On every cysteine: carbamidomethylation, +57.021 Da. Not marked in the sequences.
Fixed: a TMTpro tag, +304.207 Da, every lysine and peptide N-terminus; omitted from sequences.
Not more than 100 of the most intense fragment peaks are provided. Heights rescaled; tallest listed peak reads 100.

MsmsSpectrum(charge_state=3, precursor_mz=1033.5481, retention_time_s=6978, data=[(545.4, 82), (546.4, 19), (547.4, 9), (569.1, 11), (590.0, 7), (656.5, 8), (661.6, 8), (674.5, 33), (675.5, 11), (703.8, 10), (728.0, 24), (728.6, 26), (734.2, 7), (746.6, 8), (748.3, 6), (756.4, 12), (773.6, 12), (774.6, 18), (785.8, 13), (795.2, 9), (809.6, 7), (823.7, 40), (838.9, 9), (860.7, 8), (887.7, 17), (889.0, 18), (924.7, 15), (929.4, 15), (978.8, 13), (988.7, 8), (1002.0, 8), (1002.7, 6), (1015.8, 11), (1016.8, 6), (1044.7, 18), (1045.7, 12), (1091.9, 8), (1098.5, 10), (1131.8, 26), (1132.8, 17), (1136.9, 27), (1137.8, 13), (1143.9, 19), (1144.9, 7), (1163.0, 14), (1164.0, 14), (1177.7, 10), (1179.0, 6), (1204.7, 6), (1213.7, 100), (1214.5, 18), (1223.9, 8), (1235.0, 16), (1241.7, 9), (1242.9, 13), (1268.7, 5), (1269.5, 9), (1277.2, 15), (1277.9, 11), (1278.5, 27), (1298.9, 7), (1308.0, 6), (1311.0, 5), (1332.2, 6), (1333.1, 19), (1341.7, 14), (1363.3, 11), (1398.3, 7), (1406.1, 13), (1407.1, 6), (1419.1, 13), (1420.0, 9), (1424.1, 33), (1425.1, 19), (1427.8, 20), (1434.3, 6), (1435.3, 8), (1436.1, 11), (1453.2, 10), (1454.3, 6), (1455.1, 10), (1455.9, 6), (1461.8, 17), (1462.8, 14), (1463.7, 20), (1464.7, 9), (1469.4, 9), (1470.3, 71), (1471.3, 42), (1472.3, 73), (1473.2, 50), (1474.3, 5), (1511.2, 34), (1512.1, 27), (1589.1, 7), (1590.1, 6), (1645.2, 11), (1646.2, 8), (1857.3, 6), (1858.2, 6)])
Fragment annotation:
y7++ 590.0
y9++ 728.0
y10++ 785.8
y13++ 929.4
y14++ 978.8
y17++ 1163.0
b3 661.6
b4 774.6
b6 1015.8
b8 1242.9
b16++ 1241.7
y20-H2O++ 1332.2
b4-H2O or b11-H2O++ 756.4
b5 or b13-H2O++ 887.7
b6 iso1 1016.8
Rank 1: LENLLQQVSAEDFEKQNEEAR
Match probability: 99%
Modified residues: only the fixed ones | Elemental formula: C121[13C]14H218N32[15N]4O46 | Monoisotopic mass: 3097.6177 Da | Error: +1.5 ppm | Matched intensity: 12% | Bond coverage: 9 of 20 | Protein: Dedicator of cytokinesis protein 8 (DOCK8, Q8NF50) | Protein positions: 210-230 | Organism: Homo sapiens | Precursor neutral mass: 3097.622 Da | Residues whose order the peaks leave open: L1-N3, L5-Q6, S9-E11, F13-E14, K15-Q16, N17-R21

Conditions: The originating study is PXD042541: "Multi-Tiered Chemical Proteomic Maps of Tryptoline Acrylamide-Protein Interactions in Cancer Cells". Organism(s): Homo sapiens. Recorded for this sample: strain: Ramos; material: cells. Proteolysis: trypsin. The fragments were produced by CID. MS2 resolution: low (0.5 m/z tolerance).